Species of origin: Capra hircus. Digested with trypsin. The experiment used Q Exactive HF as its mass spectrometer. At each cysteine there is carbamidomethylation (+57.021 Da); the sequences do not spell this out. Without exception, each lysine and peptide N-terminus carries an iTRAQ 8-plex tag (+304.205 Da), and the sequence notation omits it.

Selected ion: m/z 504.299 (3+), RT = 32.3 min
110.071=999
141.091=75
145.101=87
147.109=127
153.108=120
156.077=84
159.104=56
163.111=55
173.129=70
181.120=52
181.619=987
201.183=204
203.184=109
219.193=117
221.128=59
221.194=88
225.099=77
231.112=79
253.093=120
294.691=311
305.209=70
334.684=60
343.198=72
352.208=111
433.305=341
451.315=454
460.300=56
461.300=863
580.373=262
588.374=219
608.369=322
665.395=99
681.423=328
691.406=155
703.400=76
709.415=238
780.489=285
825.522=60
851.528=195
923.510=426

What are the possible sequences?
IYQVDHK (confidence 0.95)

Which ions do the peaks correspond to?
451.315 y1, 588.374 y2, 294.691 y2^2, 703.400 y3, 709.415 b3, 923.510 b5, 433.305 y1-H2O, 343.198 y3-H2O^2, 691.406 b3-H2O, 681.423 a3, 110.071 imm. H, 305.209 cleaved tag

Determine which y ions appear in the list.
y1, y2 and y3.

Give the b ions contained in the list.
b3 and b5.